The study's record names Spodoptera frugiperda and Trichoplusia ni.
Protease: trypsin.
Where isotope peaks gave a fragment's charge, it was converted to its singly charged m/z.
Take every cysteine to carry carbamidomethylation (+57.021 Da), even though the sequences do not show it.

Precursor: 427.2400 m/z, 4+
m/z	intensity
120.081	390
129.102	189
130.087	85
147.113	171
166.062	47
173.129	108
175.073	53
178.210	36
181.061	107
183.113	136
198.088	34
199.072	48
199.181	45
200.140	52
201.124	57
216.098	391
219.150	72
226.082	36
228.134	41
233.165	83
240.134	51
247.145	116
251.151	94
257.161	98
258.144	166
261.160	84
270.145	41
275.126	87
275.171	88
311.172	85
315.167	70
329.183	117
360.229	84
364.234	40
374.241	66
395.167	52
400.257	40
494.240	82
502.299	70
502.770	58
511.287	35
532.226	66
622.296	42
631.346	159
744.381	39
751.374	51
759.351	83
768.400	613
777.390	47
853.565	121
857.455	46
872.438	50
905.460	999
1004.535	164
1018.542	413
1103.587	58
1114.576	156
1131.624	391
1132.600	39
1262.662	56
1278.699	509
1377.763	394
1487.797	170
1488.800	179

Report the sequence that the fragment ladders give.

The precursor has m/z 427.2400 and charge 4+, which gives a neutral mass of 1704.931 Da.

Here is the y series, read from the C-terminus and starting from water plus a proton (19.018):
y1 147.113: +128.095 = K
y2 275.171: +128.058 = Q
y3 374.241: +99.070 = V
y4 502.299: +128.058 = Q
y5 631.346: +129.047 = E
y6 768.400: +137.054 = H
y7 905.460: +137.060 = H
y8 1018.542: +113.082 = L/I
y9 1131.624: +113.082 = L/I
y10 1278.699: +147.075 = F
y11 1377.763: +99.064 = V
Subtracting the last y ion from MH+: 328.18 = a gap, not read here

b series, read from the N-terminus, starting from a proton (1.007):
b2 201.124: +200.117 = maybe L/I + S, or T + V; order not shown
b3 329.183: +128.059 = Q

Sequence with mass gaps: [200.117]QVFLLHHEQVQK. Mass does not tell L from I, so L stands for either.

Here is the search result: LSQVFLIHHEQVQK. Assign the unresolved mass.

200.117 = LS (calculated 200.116)
The whole peptide comes to 1704.931 Da, against 1704.931 measured.

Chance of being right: 99%
Assigned peaks:
m/z 905.46: y7
m/z 768.40: y6
m/z 1278.70: y10
m/z 1018.54: y8
m/z 1377.76: y11
m/z 216.10: int SQ
m/z 1131.62: y9
m/z 120.08: immonium F
m/z 129.10: y1-H2O
m/z 1488.80: y12-NH3
m/z 147.11: y1
m/z 258.14: y2-NH3
m/z 631.35: y5
m/z 183.11: b2-H2O
m/z 329.18: b3
m/z 247.15: int VF
m/z 173.13: a2
m/z 257.16: y2-H2O
m/z 251.15: int IH
m/z 275.17: y2
m/z 275.13: int HH
m/z 130.09: y1-NH3
m/z 311.17: b3-H2O
m/z 261.16: int FL
m/z 360.23: int VFL
m/z 233.17: int FL-CO
m/z 494.24: int HEQV
m/z 219.15: int VF-CO
m/z 502.30: y4
m/z 315.17: int SQV
m/z 532.23: int HHEQ
m/z 374.24: y3
m/z 201.12: b2
m/z 395.17: int HEQ
m/z 200.14: int QV-CO
m/z 751.37: y6-NH3
m/z 228.13: int QV
m/z 364.23: int LIH
m/z 198.09: int SQ-H2O